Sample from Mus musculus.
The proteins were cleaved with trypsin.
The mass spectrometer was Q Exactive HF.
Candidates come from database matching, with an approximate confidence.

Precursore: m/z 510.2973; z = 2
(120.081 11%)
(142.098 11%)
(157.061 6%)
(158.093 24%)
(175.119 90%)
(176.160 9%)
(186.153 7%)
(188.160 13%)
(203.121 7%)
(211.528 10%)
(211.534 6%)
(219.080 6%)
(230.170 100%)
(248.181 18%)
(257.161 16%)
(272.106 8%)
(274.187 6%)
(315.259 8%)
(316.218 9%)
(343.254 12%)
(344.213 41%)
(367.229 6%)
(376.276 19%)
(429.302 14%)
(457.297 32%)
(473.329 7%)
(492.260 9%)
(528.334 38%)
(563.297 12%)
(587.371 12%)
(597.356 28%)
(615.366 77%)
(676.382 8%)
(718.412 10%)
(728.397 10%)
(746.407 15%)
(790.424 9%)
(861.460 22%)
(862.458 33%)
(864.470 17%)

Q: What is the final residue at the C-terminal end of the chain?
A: The residue is arginine (R).

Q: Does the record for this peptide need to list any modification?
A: Yes. Mods: a TMT 6/10/11-plex tag on the N-terminus.

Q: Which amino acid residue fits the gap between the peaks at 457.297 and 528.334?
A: With a residue mass of 71.037, alanine (A) matches the gap of 71.037.

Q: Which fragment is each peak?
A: 175.119 -> y1 | 274.187 -> y2 | 492.260 -> y4 | 563.297 -> y5 | 676.382 -> y6 | 344.213 -> b1 | 457.297 -> b2 | 528.334 -> b3 | 615.366 -> b4 | 746.407 -> b5 | 158.093 -> y1-NH3 | 257.161 -> y2-NH3 | 597.356 -> b4-H2O | 728.397 -> b5-H2O | 316.218 -> a1 | 429.302 -> a2 | 587.371 -> a4 | 718.412 -> a5 | 219.080 -> internal SM | 230.170 -> intact tag

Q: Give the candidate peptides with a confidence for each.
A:
- [TMT6plex]-NIASMVR - 99%

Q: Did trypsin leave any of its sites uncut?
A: Missed cleavages: none.

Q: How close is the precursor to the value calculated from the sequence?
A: Theoretical m/z 510.2971; mass error +0.4 ppm.

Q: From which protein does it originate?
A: Glycine N-methyltransferase (Gnmt, Q9QXF8), residues 160 to 166.

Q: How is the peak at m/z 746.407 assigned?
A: Ion: b5. m/z: 746.407. Corresponds to the first 5 residues (NIASM), charge 1+.